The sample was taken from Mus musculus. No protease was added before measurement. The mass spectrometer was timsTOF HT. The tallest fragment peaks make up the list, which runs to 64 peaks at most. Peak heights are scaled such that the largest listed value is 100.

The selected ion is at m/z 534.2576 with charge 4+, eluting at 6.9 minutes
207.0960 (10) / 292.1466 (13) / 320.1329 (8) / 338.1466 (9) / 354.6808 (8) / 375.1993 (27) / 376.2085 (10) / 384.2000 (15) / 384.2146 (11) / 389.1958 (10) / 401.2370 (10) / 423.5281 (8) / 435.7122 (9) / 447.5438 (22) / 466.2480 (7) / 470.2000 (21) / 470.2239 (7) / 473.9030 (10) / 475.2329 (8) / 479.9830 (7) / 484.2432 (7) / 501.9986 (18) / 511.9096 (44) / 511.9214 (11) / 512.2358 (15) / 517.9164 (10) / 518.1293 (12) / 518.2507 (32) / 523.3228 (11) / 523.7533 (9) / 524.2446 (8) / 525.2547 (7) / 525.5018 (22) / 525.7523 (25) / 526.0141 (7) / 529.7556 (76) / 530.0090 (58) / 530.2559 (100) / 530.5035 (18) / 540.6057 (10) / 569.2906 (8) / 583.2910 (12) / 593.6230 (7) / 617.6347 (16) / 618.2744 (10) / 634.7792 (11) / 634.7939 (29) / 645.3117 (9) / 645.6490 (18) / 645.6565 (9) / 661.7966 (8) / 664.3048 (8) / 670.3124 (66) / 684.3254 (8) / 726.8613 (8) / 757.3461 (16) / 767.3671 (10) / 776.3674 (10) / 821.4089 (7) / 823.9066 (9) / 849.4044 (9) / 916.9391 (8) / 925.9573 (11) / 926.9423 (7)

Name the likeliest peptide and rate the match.
EAHKSEIAHRYNDLGEQH
Posterior probability: 99%

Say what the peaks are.
207.0960 -> y3 2+, 292.1466 -> y5 2+, 320.1329 -> b3-H2O, 338.1466 -> b3, 389.1958 -> b7-H2O 2+, 423.5281 -> y10 3+, 466.2480 -> b4, 470.2000 -> y4, 501.9986 -> y17 4+, 517.9164 -> b13 3+, 529.7556 -> p-H2O 4+, 530.0090 -> p-NH3 4+, 530.2559 -> p-NH3 4+ isotope, 530.5035 -> p-NH3 4+ 2nd isotope, 583.2910 -> y5, 617.6347 -> b16 3+, 634.7939 -> y10 2+, 645.3117 -> y16 3+, 645.6490 -> y16 3+ isotope, 661.7966 -> y11-NH3 2+, 664.3048 -> b6-H2O, 670.3124 -> y11 2+, 726.8613 -> y12 2+, 767.3671 -> b13-H2O 2+, 776.3674 -> b13 2+, 823.9066 -> b14-H2O 2+, 849.4044 -> b8-NH3, 916.9391 -> b16-H2O 2+, 925.9573 -> b16 2+